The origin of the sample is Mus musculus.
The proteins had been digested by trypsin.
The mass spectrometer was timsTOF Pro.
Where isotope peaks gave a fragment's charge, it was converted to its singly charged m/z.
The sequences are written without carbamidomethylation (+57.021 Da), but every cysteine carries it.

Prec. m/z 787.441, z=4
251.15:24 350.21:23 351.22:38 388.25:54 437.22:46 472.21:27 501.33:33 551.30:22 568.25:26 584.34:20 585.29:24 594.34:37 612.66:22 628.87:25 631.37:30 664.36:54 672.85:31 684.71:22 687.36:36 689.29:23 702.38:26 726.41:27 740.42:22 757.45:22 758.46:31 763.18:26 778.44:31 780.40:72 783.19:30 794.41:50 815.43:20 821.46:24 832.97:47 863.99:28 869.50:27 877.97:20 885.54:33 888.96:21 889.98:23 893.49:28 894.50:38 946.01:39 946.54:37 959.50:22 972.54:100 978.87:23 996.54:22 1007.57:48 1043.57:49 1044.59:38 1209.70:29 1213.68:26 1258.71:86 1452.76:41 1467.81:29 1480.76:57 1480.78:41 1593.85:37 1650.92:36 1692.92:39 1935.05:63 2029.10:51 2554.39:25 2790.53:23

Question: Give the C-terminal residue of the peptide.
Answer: Residue: lysine (K).

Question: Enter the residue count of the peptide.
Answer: Number of residues: 28.

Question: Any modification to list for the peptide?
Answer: Nope.

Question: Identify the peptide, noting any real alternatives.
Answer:
1. VLHMLDAILLHIEGHLQGLASQQQIQIK [99%]

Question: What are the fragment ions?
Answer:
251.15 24 n/a
350.21 23 b3
351.22 38 n/a
388.25 54 y3
437.22 46 n/a
472.21 27 n/a
501.33 33 y4
551.30 22 n/a
568.25 26 n/a
584.34 20 n/a
585.29 24 n/a
594.34 37 b5
612.66 22 n/a
628.87 25 b11++
631.37 30 n/a
664.36 54 b18+++
672.85 31 n/a
684.71 22 n/a
687.36 36 n/a
689.29 23 n/a
702.38 26 n/a
726.41 27 n/a
740.42 22 y6-NH3
757.45 22 y6
758.46 31 n/a
763.18 26 n/a
778.44 31 b14++
780.40 72 b7
783.19 30 p-NH3++++
794.41 50 n/a
815.43 20 n/a
821.46 24 n/a
832.97 47 n/a
863.99 28 n/a
869.50 27 n/a
877.97 20 n/a
885.54 33 n/a
888.96 21 n/a
889.98 23 n/a
893.49 28 b8
894.50 38 b16-H2O++
946.01 39 y17++
946.54 37 n/a
959.50 22 n/a
972.54 100 y8
978.87 23 y26+++
996.54 22 n/a
1007.57 48 n/a
1043.57 49 y9
1044.59 38 n/a
1209.70 29 n/a
1213.68 26 y11
1258.71 86 n/a
1452.76 41 n/a
1467.81 29 y26++
1480.76 57 n/a
1480.78 41 n/a
1593.85 37 n/a
1650.92 36 n/a
1692.92 39 b15
1935.05 63 n/a
2029.10 51 n/a
2554.39 25 n/a
2790.53 23 n/a

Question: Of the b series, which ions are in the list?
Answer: b3, b5, b7, b8, b11, b14, b15 and b18.

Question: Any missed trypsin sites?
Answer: Zero.

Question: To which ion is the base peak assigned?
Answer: For m/z 972.54, the assignment is y8: the last 8 residues (SQQQIQIK), charge 1+.